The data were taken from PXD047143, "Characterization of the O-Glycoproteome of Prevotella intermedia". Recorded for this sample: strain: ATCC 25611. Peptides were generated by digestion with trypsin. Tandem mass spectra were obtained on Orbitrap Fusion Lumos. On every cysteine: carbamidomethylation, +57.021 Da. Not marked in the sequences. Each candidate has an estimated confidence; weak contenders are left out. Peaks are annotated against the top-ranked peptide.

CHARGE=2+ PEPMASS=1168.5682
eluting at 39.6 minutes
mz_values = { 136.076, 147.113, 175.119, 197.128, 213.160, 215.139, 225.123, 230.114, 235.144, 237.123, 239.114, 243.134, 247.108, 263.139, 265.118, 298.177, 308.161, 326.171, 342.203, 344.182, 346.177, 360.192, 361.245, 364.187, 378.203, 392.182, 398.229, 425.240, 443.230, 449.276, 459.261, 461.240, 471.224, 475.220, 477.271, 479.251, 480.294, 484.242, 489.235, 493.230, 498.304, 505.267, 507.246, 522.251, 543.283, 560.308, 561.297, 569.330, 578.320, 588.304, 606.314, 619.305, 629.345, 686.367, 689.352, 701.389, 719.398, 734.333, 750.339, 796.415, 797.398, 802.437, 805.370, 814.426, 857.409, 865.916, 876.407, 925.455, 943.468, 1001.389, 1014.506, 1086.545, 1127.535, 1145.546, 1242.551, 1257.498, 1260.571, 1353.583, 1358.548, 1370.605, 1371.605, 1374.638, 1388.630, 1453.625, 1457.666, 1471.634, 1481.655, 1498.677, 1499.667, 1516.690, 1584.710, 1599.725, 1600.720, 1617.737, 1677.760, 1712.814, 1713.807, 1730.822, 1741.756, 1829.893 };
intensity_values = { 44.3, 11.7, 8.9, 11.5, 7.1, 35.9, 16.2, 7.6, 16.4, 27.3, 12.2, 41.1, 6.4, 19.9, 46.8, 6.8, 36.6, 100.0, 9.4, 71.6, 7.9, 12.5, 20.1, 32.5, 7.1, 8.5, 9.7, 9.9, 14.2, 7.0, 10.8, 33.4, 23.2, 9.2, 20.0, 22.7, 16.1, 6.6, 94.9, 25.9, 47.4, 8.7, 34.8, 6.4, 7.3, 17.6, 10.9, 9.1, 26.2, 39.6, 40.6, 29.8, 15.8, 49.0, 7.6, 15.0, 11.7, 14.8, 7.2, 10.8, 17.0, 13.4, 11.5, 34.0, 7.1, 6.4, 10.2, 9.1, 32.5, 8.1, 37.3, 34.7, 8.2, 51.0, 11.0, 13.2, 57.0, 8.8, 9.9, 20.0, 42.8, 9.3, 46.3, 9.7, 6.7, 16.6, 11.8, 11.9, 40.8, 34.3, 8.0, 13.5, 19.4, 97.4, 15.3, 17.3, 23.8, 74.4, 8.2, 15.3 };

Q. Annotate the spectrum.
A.
y1 +K: 147.11
y3 +TI: 361.25
y4 +H: 498.30
y5 +M: 629.35
y6 +G: 686.37
y7 +Q: 814.43
y8 +E: 943.47
y9 +A: 1014.51
y10 +M: 1145.55
y11 +D: 1260.57
y12 +Q: 1388.63
y13 +Q: 1516.69
y14 +T: 1617.74
y15 +L: 1730.82
y15++: 865.92
y16 +V: 1829.89
b2 +EL: 243.13
b3 +T: 344.18
b4 +Y: 507.25
b5 +V: 606.31
b6 +L: 719.40
y4-H2O: 480.29
y7-H2O: 796.42
y7-NH3: 797.40
y8-H2O: 925.46
y10-H2O: 1127.54
y11-H2O: 1242.55
y12-NH3: 1371.61
y13-H2O: 1498.68
y13-NH3: 1499.67
y13-NH3++: 750.34
y14-H2O: 1599.73
y14-NH3: 1600.72
y15-H2O: 1712.81
y15-NH3: 1713.81
y15-NH3++: 857.41
b2-H2O: 225.12
b3-H2O: 326.17
b4-H2O: 489.24
b5-H2O: 588.30
b6-H2O: 701.39
b7-H2O: 802.44
a2: 215.14
a4: 479.25
a5: 578.32
internal VL: 213.16
internal TQ: 230.11
internal YV-CO: 235.14
internal TY-CO: 237.12
internal HT: 239.11
internal TY-H2O: 247.11
internal YV: 263.14
internal TY: 265.12
internal TYV-H2O: 346.18
internal LTY-H2O: 360.19
internal TYV: 364.19
internal LTY: 378.20
internal LTYV: 477.27
imm Y: 136.08

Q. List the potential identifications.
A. ELTYVLTQQDMAEQGMHTIK (very strong)

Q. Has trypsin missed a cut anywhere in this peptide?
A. No missed cleavages.

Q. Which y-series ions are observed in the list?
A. y1, y3, y4, y5, y6, y7, y8, y9, y10, y11, y12, y13, y14, y15 and y16.

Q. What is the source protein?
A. 2,3-bisphosphoglycerate-independent phosphoglycerate mutase (gpmI, A0A2D3NC18), residues 261 to 280.

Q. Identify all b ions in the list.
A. b2, b3, b4, b5 and b6.